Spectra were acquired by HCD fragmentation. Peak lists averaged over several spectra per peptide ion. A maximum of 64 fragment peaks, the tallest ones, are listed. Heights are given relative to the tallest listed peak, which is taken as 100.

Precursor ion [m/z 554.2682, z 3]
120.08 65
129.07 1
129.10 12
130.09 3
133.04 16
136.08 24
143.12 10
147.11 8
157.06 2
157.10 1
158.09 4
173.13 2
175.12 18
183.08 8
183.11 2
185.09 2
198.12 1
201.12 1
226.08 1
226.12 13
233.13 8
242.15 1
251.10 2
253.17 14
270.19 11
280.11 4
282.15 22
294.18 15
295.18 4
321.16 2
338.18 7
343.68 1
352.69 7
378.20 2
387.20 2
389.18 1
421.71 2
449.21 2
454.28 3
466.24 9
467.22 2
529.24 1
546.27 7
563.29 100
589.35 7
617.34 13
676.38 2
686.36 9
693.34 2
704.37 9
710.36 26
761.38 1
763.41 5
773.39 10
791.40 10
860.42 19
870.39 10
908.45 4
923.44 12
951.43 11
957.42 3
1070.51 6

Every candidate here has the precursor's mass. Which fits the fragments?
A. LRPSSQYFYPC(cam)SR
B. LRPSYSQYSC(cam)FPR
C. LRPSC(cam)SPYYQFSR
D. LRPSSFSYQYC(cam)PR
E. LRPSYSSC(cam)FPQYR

Answer: E

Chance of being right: 99%
Annotated peaks:
175.12: y1
338.18: y2
466.24: y3
563.29: y4
282.15: y4(2+)
710.36: y5
870.39: y6
957.42: y7
270.19: b2
454.28: b4
617.34: b5
704.37: b6
352.69: b6(2+)
791.40: b7
951.43: b8
158.09: y1-NH3
321.16: y2-NH3
449.21: y3-NH3
546.27: y4-NH3
693.34: y5-NH3
253.17: b2-NH3
686.36: b6-H2O
343.68: b6-H2O(2+)
773.39: b7-H2O
387.20: b7-H2O(2+)
589.35: a5
676.38: a6
763.41: a7
923.44: a8
157.10: internal PS-CO
185.09: internal PS
198.12: internal PQ-CO
226.12: internal PQ
251.10: internal SY
389.18: internal PQY
120.08: Imm-F
133.04: Imm-C(cam)
136.08: Imm-Y